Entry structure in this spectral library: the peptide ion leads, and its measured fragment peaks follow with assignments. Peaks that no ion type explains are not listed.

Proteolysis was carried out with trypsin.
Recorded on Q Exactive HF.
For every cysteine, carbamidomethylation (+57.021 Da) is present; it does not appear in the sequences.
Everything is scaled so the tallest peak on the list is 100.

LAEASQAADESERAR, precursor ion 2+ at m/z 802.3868
1429.653 | 24 [b14]
1202.539 | 39 [b12]
1115.525 | 29 [y10-NH3]
933.426 | 27 [y8]
916.401 | 45 [y8-NH3]
857.405 | 39 [b9]
845.375 | 40 [y7-NH3]
793.887 | 89 [prec-NH3^2+]
793.372 | 53 [prec-H2O^2+]
747.379 | 100 [y6]
737.346 | 28 [y14-NH3^2+]
710.329 | 26 [y13^2+]
645.805 | 86 [y12^2+]
618.335 | 32 [y5]
600.305 | 26 [b6]
402.255 | 43 [y3]
385.204 | 20 [b4]
314.169 | 53 [b3]
246.154 | 24 [y2]
185.128 | 54 [b2]
175.119 | 47 [y1]
157.134 | 35 [a2]
Reliability: 99%

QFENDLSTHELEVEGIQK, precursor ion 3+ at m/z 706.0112
1181.631 | 21 [y10]
1044.556 | 62 [y9]
920.956 | 29 [y16^2+]
917.395 | 17 [b8-H2O]
915.515 | 52 [y8]
911.953 | 19 [y16-H2O^2+]
855.886 | 30 [b15-H2O^2+]
802.433 | 45 [y7]
762.846 | 15 [b13-H2O^2+]
741.886 | 28 [y13^2+]
713.317 | 60 [b12-H2O^2+]
700.009 | 57 [prec-H2O^3+]
685.349 | 31 [y12^2+]
673.391 | 33 [y6]
649.300 | 18 [b11-NH3^2+]
648.799 | 16 [b11-H2O^2+]
617.226 | 25 [b5-NH3]
616.236 | 31 [b5-H2O]
592.753 | 17 [b10-NH3^2+]
592.260 | 29 [b10-H2O^2+]
591.314 | 43 [y10^2+]
574.322 | 36 [y5]
455.191 | 14 [int. STHE]
445.279 | 45 [y4]
388.154 | 16 [b3-NH3]
276.135 | 19 [b2]
275.172 | 50 [y2]
259.107 | 54 [b2-NH3]
258.147 | 53 [y2-NH3]
257.161 | 39 [y2-H2O]
248.138 | 62 [a2]
239.116 | 14 [int. TH]
171.113 | 27 [int. GI]
147.113 | 62 [y1]
143.118 | 40 [int. GI-CO]
130.087 | 29 [y1-NH3]
129.102 | 99 [y1-H2O]
120.081 | 100 [F immonium]
Reliability: 99%

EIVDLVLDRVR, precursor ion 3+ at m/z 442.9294
968.550 | 3 [y8-NH3]
870.550 | 2 [y7]
853.524 | 2 [y7-NH3]
740.441 | 6 [y6-NH3]
739.454 | 2 [y6-H2O]
658.402 | 4 [y5]
641.373 | 17 [y5-NH3]
599.365 | 3 [y10^2+]
542.827 | 72 [y9^2+]
533.818 | 3 [y9-H2O^2+]
528.291 | 7 [y4-NH3]
493.293 | 100 [y8^2+]
484.784 | 5 [y8-NH3^2+]
484.290 | 4 [y8-H2O^2+]
439.214 | 2 [b4-H2O]
435.780 | 79 [y7^2+]
430.290 | 7 [y3]
413.262 | 3 [y3-NH3]
379.237 | 20 [y6^2+]
329.704 | 5 [y5^2+]
328.187 | 12 [int. IVD]
274.188 | 3 [y2]
243.134 | 4 [b2]
229.119 | 8 [int. DL]
225.123 | 5 [b2-H2O]
215.648 | 30 [y3^2+]
215.139 | 40 [a2]
215.103 | 8 [int. VD]
213.160 | 4 [int. IV]
201.123 | 10 [int. DL-CO]
187.108 | 4 [int. VD-CO]
185.164 | 7 [int. IV-CO]
175.118 | 11 [y1]
Reliability: 99%

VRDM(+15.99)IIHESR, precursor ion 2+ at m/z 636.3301
1016.486 | 2 [y8]
1010.515 | 4 [b8]
952.488 | 4 [y8-CH4SO]
946.510 | 7 [b8-CH4SO]
837.461 | 3 [y7-CH4SO]
817.474 | 3 [b7-CH4SO]
754.426 | 2 [y6]
641.339 | 2 [y5]
627.822 | 5 [prec-NH3^2+]
627.326 | 3 [prec-H2O^2+]
604.331 | 100 [prec-CH4SO^2+]
528.255 | 2 [y4]
371.204 | 4 [b3]
343.210 | 2 [a3]
262.151 | 19 [y2]
256.177 | 2 [b2]
239.151 | 4 [b2-NH3]
175.119 | 9 [y1]
Reliability: 99%

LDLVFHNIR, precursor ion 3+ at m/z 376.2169
686.373 | 100 [y5]
539.307 | 34 [y4]
402.246 | 23 [y3]
343.691 | 21 [y5^2+]
270.155 | 28 [y4^2+]
229.118 | 55 [b2]
201.123 | 92 [a2]
175.119 | 56 [y1]
120.081 | 48 [F immonium]
Reliability: 99%